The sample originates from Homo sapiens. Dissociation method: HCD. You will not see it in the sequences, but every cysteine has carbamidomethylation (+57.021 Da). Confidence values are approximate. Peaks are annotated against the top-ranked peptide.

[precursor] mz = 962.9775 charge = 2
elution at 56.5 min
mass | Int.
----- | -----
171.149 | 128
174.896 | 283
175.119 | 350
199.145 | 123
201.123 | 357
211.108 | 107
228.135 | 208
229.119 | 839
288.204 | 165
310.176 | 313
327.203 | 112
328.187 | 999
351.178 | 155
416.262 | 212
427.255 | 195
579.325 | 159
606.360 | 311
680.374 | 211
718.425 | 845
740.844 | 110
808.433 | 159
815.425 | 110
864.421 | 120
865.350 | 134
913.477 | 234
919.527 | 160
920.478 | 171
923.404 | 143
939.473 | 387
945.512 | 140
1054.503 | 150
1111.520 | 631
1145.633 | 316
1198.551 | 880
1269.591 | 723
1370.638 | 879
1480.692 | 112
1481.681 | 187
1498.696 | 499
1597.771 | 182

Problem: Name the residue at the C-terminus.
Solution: Arginine, R.

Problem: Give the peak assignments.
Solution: y_1 +R at 175.12, y_2 +I at 288.20, y_3 +Q at 416.26, y_4 +Y at 579.33, y_5 +T at 680.37, y_6 +Q at 808.43, y_7 +M at 939.47, y_8 +D at 1054.50, y_9 +G at 1111.52, y_10 +S at 1198.55, y_11 +A at 1269.59, y_12 +T at 1370.64, y_13 +Q at 1498.70, y_14 +V at 1597.77, b_2 +Q[+0.9840]V at 229.12, b_3 +V at 328.19, b_4 +V at 427.26, y_13-H2O at 1480.69, y_13-NH3 at 1481.68, y_13-H2O++ at 740.84, b_2-H2O at 211.11, b_3-H2O at 310.18, a_2 at 201.12, int VV-CO at 171.15, int VV at 199.15, int VQ at 228.14, int VVQ at 327.20

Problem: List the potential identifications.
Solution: Q[+0.9840]VVVQTASGDMQTYQIR (high, 99%)

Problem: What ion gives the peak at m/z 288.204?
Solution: The peak at m/z 288.204 is the ion y_2, which here means the last 2 residues (IR), charge 1+.

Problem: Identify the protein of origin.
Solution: Cyclic AMP-dependent transcription factor ATF-1 (ATF1, P18846), residues 166 to 182.

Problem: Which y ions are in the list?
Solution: y1, y2, y3, y4, y5, y6, y7, y8, y9, y10, y11, y12, y13 and y14.

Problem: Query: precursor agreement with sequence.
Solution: The calculated m/z equals 962.9753; accordingly, the error equals +2.3 ppm.